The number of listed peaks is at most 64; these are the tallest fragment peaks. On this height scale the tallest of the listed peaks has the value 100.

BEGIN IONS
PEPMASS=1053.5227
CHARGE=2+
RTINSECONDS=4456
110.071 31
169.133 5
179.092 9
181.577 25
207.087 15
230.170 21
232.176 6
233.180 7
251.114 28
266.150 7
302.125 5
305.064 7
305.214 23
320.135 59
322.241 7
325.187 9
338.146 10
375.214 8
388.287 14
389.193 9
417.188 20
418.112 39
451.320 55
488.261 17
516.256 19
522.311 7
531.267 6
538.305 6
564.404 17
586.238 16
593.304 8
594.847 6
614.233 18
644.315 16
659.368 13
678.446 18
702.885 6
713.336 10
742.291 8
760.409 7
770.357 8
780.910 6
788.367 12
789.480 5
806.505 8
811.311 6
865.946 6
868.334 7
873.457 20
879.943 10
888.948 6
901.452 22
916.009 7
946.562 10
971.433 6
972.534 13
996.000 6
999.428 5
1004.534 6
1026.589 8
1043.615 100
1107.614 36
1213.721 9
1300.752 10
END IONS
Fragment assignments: 451.320 is y1; 564.404 is y2; 678.446 is y3; 806.505 is y4; 1107.614 is y7; 251.114 is b2; 418.112 is b3; 614.233 is b5; 742.291 is b6; 999.428 is b9; 789.480 is y4-17; 946.562 is y6-64; 1043.615 is y7-64; 1213.721 is y9-64; 1300.752 is y10-64; 320.135 is b3-98; 417.188 is b4-98; 516.256 is b5-98; 644.315 is b6-98; 811.311 is b7-18; 788.367 is b8-98; 868.334 is b8-18; 901.452 is b9-98; 586.238 is a5; 971.433 is a9; 1004.534 is parent-98^2+; 305.064 is int HS(ph); 325.187 is int PVQ; 110.071 is Imm-H; 305.214 is whole tag
Rank 1: (ac)-AHS(ph)PVQSGLPGM(ox)QNLK(tmtpro)
Est. probability: 0.99
Mods: acetylation on the N-terminus, phosphorylation on S3, oxidation on M12 and a TMTpro tag on K16
Chemical formula: C81[13C]7H146N23[15N]2O30PS
Theoretical neutral mass: 2105.0301 Da
Precursor mass error: +0.3 ppm
Intensity explained: 66%
Bonds covered: 9 of 15
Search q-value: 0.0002
Measured neutral mass: 2105.031 Da
Order taken from the database: A1-H2, P4-V5, S7-L9, P10-M12

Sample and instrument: Sample from Mus musculus. The proteins were cleaved with trypsin. Tandem mass spectra were obtained on Orbitrap Eclipse by means of HCD fragmentation.